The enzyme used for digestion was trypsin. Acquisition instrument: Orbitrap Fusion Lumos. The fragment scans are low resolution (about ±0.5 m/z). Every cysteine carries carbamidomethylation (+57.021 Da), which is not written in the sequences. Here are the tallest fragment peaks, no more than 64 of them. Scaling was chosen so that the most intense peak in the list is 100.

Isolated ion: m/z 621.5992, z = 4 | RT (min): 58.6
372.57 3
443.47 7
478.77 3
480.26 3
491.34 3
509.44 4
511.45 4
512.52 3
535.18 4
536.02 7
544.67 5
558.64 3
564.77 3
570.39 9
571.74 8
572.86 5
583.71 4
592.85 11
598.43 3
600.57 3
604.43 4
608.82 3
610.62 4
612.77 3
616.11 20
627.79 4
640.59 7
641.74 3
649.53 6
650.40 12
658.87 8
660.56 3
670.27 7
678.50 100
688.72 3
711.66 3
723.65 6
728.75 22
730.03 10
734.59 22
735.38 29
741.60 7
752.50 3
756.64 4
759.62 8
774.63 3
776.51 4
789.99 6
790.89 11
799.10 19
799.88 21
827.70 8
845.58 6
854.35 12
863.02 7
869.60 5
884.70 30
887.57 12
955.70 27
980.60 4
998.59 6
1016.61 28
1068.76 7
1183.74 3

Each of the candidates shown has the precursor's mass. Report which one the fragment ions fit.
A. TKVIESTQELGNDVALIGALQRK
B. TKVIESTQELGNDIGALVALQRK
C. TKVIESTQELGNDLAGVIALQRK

Answer: C (TKVIESTQELGNDLAGVIALQRK).

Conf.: 99%
Ions assigned:
ion	m/z
y11++	592.85
y12++	649.53
y6	728.75
y14++	734.59
b7-H2O	741.60
b7	759.62
y15++	799.10
y7	827.70
y16-H2O++	854.35
y8	884.70
b8	887.57
y9	955.70
b9	1016.61
y10	1068.76